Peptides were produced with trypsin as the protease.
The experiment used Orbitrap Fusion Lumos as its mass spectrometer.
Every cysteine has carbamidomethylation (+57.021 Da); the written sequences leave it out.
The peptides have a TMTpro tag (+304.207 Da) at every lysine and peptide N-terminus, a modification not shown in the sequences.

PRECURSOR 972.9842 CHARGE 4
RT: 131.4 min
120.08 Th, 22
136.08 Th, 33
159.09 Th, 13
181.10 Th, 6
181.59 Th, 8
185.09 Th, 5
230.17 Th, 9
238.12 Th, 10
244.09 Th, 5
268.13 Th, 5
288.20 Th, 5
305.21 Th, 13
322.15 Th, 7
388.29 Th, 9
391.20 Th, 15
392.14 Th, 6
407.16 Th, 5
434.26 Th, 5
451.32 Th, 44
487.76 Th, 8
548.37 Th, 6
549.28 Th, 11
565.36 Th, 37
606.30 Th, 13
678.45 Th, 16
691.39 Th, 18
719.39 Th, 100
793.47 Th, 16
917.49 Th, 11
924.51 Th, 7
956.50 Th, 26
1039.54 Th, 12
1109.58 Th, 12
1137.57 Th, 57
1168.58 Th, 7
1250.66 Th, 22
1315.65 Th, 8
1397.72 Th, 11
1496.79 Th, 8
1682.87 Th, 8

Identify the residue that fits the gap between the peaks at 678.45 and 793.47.
It works out to 115.02, which fits aspartate (D) (residue mass 115.03).

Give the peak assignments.
120.08	Imm-F
136.08	Imm-Y
159.09	Imm-W
185.09	int PS
244.09	int QD
305.21	cleaved tag
392.14	int FED
407.16	int YQD
434.26	b1
451.32	y1
549.28	b2
565.36	y2
606.30	b3
678.45	y3
691.39	a4
719.39	b4
793.47	y4
917.49	b6
924.51	y5
956.50	b7-H2O
1039.54	y6
1109.58	a8
1137.57	b8
1168.58	y7
1250.66	b9
1315.65	y8
1397.72	b10
1496.79	b11
1682.87	b12

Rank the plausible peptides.
EDGLPTGYLFVWYQDPSTSLFEDMDLNK
Probability: 99%
Other possibilities: none

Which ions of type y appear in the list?
y1, y2, y3, y4, y5, y6, y7 and y8.

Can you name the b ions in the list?
b1, b2, b3, b4, b6, b8, b9, b10, b11 and b12.